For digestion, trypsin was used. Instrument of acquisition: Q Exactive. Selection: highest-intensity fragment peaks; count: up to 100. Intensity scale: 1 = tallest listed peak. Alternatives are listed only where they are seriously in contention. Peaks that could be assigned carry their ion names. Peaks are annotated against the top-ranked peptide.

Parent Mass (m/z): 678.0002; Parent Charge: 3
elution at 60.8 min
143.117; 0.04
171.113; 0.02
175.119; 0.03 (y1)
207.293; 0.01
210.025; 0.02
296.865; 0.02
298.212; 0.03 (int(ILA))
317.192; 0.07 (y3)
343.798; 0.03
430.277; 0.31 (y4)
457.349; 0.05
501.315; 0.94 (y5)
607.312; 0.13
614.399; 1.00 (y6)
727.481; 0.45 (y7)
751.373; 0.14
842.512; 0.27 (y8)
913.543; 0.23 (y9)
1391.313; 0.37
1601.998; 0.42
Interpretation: NTC(cam)PNVSVSC(cam)ADILAIAAR
Reliability: probable, 90%
Modified residues: carbamidomethylation on C3 and carbamidomethylation on C10; Elemental formula: C83H142N26O29S2; Mass error: -4.4 ppm; Intensity explained: 73%; Bonds covered: 8 of 18; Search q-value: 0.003; Neutral mass: 2030.979 Da